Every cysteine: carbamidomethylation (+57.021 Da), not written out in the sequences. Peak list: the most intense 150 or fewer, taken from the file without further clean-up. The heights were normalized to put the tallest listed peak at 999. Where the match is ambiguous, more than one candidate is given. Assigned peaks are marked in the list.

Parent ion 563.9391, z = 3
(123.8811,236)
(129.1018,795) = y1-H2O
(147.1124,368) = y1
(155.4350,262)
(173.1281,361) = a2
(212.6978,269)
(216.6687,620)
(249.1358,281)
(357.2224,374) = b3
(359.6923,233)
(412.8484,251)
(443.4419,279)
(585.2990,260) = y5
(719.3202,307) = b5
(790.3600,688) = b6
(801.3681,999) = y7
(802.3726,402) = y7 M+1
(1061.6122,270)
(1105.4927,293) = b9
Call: TVRW[Oxidation]CAVSEHEATK (uncertain)
Neutral mass: 1688.795 Da

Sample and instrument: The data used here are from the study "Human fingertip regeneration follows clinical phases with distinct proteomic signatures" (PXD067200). Species: Homo sapiens. Experimental condition: material: wound fluid; clinical group: fingertip amputation wound; treatment: silicone finger cap. The protease used was trypsin. The instrument was Q Exactive HF.